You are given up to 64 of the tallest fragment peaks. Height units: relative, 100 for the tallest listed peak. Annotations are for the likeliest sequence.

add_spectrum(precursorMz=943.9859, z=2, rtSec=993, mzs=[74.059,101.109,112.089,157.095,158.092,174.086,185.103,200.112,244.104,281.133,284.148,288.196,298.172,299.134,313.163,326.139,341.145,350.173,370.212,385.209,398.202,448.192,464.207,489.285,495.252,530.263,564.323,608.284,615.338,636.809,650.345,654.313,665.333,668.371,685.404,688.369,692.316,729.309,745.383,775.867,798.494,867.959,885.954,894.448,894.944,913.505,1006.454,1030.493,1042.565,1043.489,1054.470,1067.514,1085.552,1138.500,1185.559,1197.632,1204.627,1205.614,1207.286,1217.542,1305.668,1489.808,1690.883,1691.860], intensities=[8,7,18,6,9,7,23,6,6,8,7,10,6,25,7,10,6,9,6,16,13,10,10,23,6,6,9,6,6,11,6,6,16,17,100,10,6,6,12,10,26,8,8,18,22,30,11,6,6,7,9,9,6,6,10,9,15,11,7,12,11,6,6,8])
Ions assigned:
- 288.196: y2 +IR
- 489.285: y4 +SN
- 685.404: y6 +PV
- 798.494: y7 +I
- 913.505: y8 +D
- 1204.627: y10 +YQ
- 1305.668: y11 +T
- 1489.808: y13 +PS
- 745.383: y13(2+)
- 1690.883: y16 +SGG
- 894.448: y17(2+) +P
- 398.202: b5
- 495.252: b6 +P
- 158.092: y1-NH3
- 385.209: y3-NH3
- 668.371: y6-NH3
- 688.369: y12-NH3(2+)
- 885.954: y17-NH3(2+)
- 665.333: b8-H2O
- 1185.559: b12-NH3
- 370.212: a5
- 299.134: internal-PSGG
- 74.059: imm T
- 112.089: imm R-NH3
- 894.944: y17(2+)+i
- 1205.614: y10+i
- 1691.860: y16+i
Best hit: VPSGGPSTYQDIPVSNIR (0.99)
Theoretical neutral mass: 1885.9534 Da
Bond coverage: 11 of 17
Specificity: one end was not made by the enzyme
Order taken from the database: S3-G5, Y9-Q10, P13-V14, S15-N16, I17-R18

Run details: Sample origin: Apis mellifera. The study catalogues the proteins of honeybee sperm. Sperm was separated from seminal fluid of pooled ejaculates from sexually mature males and analysed by 2D PAGE with LC-MS of spots and by gel-free MudPIT. The sample: material: sperm; time: adult male, 2-3 weeks after emergence; method: MudPIT, strong cation exchange then C18, Agilent QTOF. The digest was prepared with trypsin.